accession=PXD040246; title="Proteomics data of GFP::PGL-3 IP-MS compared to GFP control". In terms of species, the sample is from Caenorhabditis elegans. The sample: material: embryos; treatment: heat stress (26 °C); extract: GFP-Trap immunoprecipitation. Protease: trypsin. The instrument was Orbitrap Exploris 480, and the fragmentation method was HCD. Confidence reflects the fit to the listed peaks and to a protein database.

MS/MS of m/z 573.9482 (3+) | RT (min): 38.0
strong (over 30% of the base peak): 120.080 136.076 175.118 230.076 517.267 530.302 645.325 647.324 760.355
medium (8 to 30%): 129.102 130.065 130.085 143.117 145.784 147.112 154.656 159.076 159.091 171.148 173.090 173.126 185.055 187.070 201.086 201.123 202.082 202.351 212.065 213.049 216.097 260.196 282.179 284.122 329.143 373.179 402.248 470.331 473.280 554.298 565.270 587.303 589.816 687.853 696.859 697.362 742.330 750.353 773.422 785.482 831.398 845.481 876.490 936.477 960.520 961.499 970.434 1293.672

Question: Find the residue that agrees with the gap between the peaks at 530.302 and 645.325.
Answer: The separation is 115.023, consistent with aspartate (D) at residue mass 115.027.

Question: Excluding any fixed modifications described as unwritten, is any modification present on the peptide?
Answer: No, none to report.

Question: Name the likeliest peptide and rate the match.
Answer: ISVWTTNSADDGANLR - 99%

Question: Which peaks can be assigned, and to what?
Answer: y1 (175.118) | y3 (402.248) | y4 (473.280) | y5 (530.302) | y6 (645.325) | y7 (760.355) | y8 (831.398) | b2 (201.123) | b3-H2O (282.179) | a2 (173.126) | imm W (159.091)

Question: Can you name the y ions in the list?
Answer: y1, y3, y4, y5, y6, y7 and y8.

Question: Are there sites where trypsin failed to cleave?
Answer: Missed sites: 0.